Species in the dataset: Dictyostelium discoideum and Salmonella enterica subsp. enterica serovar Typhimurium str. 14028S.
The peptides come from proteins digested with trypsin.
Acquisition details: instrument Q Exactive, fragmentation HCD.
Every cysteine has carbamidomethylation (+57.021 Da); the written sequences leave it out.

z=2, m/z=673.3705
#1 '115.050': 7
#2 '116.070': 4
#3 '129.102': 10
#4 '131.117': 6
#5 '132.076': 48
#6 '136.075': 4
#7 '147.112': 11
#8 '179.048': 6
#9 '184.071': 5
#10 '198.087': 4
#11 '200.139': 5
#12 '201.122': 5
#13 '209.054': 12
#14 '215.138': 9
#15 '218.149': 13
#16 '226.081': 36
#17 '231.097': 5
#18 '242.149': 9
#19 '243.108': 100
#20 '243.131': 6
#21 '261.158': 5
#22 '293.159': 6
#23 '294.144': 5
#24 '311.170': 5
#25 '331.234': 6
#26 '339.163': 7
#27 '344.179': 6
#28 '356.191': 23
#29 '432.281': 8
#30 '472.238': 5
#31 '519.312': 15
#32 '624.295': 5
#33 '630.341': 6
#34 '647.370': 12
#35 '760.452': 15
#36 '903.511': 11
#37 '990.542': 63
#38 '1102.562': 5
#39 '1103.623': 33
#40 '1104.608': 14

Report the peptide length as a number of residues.
The peptide is 12 residues long.

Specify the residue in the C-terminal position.
Lysine, K.

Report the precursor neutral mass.
Neutral mass = 2 × (m/z − 1.00728) = 1344.726 Da.

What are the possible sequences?
NQISE(+14.02)LQSTIAK
Chance of being right: 90%
Lower-ranked matches: n/a

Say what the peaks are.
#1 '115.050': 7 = ?
#2 '116.070': 4 = ?
#3 '129.102': 10 = y1-H2O
#4 '131.117': 6 = ?
#5 '132.076': 48 = ?
#6 '136.075': 4 = ?
#7 '147.112': 11 = y1
#8 '179.048': 6 = ?
#9 '184.071': 5 = ?
#10 '198.087': 4 = ?
#11 '200.139': 5 = y2-H2O
#12 '201.122': 5 = y2-NH3
#13 '209.054': 12 = ?
#14 '215.138': 9 = internal TI
#15 '218.149': 13 = y2
#16 '226.081': 36 = b2-NH3
#17 '231.097': 5 = internal SE(+14.02)
#18 '242.149': 9 = internal QI
#19 '243.108': 100 = b2
#20 '243.131': 6 = ?
#21 '261.158': 5 = ?
#22 '293.159': 6 = ?
#23 '294.144': 5 = ?
#24 '311.170': 5 = ?
#25 '331.234': 6 = y3
#26 '339.163': 7 = b3-NH3
#27 '344.179': 6 = internal ISE(+14.02)
#28 '356.191': 23 = b3
#29 '432.281': 8 = y4
#30 '472.238': 5 = internal QISE(+14.02)
#31 '519.312': 15 = y5
#32 '624.295': 5 = ?
#33 '630.341': 6 = y6-NH3
#34 '647.370': 12 = y6
#35 '760.452': 15 = y7
#36 '903.511': 11 = y8
#37 '990.542': 63 = y9
#38 '1102.562': 5 = ?
#39 '1103.623': 33 = y10
#40 '1104.608': 14 = ?

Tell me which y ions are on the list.
y1, y2, y3, y4, y5, y6, y7, y8, y9 and y10.

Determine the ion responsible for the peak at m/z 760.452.
You are looking at y7 at m/z 760.452, which corresponds to the last 7 residues (LQSTIAK), charge 1+.

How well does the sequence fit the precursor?
Since the calculated m/z is 673.3697, the error works out to +1.2 ppm.

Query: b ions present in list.
b2 and b3.